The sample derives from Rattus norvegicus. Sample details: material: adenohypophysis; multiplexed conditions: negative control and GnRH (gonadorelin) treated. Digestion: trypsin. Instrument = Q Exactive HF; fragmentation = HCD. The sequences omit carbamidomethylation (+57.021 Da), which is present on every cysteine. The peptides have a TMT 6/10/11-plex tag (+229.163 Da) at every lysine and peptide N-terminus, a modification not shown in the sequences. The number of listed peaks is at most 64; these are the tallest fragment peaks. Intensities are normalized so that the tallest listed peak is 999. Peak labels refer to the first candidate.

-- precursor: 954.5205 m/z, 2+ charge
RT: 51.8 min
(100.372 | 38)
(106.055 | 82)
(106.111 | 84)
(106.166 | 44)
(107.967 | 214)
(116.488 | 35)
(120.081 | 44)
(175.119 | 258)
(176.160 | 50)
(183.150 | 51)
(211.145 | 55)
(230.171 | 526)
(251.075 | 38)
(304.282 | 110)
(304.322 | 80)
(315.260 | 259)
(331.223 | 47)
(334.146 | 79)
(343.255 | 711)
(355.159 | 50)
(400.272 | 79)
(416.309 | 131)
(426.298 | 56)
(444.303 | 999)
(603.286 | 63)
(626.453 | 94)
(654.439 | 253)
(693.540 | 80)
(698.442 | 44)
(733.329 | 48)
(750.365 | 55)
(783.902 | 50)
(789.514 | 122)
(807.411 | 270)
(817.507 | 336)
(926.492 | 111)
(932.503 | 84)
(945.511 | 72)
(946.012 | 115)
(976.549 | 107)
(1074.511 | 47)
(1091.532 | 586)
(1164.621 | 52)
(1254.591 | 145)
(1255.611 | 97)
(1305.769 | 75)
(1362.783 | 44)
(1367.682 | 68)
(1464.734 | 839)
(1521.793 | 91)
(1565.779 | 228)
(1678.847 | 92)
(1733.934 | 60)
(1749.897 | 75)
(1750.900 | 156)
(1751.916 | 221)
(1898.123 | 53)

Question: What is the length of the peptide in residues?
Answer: 15 residues.

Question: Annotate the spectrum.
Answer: y1 +R = 175.119, y6 = 603.286, y7 +F = 750.365, y10 +PML = 1091.532, y11 +Y = 1254.591, y12 +L = 1367.682, y13 +P = 1464.734, y14 +T = 1565.779, b1 +L = 343.255, b2 +T = 444.303, b4 +PL = 654.439, b5 +Y = 817.507, b9 = 1305.769, b10 +G = 1362.783, b14 = 1733.934, y7-NH3 = 733.329, y10-NH3 = 1074.511, b2-H2O = 426.298, a1 = 315.260, a2 = 416.309, a5 = 789.514, p-H2O 2+ = 945.511, p-NH3 2+ = 946.012, int. PL-CO = 183.150, int. PL = 211.145, imm. F = 120.081, cleaved tag = 230.171

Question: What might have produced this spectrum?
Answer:
1. LTPLYPMLFGGGQER (0.99)

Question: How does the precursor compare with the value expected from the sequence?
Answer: Calculated m/z 954.5162 implies an error of +4.5 ppm.

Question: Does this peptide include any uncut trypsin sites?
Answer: No.

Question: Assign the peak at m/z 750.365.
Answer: Ion: y7. m/z: 750.365. Corresponds to the last 7 residues (FGGGQER), charge 1+.